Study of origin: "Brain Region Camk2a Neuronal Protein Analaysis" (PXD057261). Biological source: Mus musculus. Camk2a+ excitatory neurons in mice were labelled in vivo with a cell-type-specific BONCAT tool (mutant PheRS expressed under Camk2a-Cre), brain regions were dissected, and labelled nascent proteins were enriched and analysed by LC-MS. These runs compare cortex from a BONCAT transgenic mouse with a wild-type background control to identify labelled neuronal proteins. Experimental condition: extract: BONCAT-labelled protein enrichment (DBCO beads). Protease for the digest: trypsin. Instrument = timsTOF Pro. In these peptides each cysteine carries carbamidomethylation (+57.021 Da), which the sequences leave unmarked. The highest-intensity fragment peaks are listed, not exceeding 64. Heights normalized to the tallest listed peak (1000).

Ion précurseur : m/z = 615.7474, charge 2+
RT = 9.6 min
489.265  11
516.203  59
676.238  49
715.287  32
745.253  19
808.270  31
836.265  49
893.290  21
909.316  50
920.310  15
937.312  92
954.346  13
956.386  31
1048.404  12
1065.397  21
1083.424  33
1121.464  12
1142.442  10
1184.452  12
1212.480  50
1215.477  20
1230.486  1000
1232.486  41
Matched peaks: y5 = 715.29 | b4 = 516.20 | b5 +C = 676.24 | b6 +C = 836.27 | b7 +T = 937.31 | b8 +K = 1065.40 | a6 = 808.27 | a7 = 909.32 | p = 1230.49
Top candidate: [Formyl]-SREDCCTKF, 0.75; alternatively S[Formyl]REDCCTKF, 0.05; alternatively another sequence or form, 0.20